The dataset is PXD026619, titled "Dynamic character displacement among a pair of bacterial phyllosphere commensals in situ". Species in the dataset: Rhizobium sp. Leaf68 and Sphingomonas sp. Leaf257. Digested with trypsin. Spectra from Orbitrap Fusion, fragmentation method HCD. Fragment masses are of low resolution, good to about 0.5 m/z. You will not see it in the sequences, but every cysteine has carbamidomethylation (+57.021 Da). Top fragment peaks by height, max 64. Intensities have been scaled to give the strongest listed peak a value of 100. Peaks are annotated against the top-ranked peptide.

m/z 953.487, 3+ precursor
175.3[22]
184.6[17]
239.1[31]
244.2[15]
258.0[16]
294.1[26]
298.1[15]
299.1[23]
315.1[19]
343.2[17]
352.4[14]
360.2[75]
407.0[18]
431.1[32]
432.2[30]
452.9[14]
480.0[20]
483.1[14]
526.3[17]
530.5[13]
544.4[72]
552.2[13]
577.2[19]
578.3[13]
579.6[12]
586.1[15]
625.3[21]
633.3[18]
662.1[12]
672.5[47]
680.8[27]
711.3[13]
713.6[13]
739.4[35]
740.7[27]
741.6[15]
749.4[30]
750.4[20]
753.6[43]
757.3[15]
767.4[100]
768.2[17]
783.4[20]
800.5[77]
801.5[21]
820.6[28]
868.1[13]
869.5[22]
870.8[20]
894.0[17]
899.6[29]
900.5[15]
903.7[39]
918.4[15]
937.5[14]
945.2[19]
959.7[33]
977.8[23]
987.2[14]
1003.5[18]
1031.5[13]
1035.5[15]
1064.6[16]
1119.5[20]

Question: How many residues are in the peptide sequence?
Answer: The peptide is 26 residues long.

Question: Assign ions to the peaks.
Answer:
  767.4 b7
  800.5 y7
  360.2 y3
  544.4 y5
  672.5 y6
  753.6 b14 2+
  431.1 y4
  239.1 b2
  749.4 b7-H2O
  899.6 y8
  175.3 y1
  801.5 y7 isotope
  783.4 y7-NH3
  1119.5 y10
  870.8 b16 2+
  768.2 b7 isotope
  526.3 y5-H2O
  343.2 y3-NH3
  298.1 b5 2+
  900.5 y8 isotope
  352.4 b3

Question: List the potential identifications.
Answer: THLQDATPLTLGQEFSGYVQQLANAR
Probability correct: 0.99

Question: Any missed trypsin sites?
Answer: None present.

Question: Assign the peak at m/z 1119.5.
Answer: The signal at m/z 1119.5 is annotated y10: the last 10 residues (GYVQQLANAR), charge 1+.